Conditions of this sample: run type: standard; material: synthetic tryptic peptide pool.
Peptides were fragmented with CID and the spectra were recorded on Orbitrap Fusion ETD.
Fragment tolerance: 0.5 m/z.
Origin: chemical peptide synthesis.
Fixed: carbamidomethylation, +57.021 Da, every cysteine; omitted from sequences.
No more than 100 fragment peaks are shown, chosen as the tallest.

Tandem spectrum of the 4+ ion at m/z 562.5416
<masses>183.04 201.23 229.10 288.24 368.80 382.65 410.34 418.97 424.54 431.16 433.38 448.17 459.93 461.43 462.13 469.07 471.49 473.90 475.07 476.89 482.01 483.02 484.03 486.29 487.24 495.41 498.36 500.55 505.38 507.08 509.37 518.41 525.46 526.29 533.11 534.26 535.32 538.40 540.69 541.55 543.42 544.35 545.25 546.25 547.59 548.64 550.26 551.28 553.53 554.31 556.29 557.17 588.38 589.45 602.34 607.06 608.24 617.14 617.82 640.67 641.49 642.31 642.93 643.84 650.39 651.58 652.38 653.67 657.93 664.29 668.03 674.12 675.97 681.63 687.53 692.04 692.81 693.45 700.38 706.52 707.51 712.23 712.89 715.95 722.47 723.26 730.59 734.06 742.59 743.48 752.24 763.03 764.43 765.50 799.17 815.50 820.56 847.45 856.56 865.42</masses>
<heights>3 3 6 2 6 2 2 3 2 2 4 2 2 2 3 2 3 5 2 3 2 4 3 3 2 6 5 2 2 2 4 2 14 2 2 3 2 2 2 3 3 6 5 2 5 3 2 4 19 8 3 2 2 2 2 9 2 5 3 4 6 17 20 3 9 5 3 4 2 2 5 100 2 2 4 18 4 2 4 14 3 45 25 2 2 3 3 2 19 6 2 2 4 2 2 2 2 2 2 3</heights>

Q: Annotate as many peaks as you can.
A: y5 = 588.38 | y7 +NI = 815.50 | y9^2+ +PH = 525.46 | y10^2+ +Y = 607.06 | y11^2+ +A = 642.31 | y12^2+ +V = 692.04 | y13^2+ +T = 742.59 | y17^3+ = 650.39 | y18^3+ +A = 674.12 | y19^3+ +D = 712.23 | b2 +LD = 229.10 | b7 = 764.43 | b8 +T = 865.42 | b7 13C = 765.50

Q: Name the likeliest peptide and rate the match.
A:
1. LDAVHDITVAYPHNIPQSEK (confident, 99%)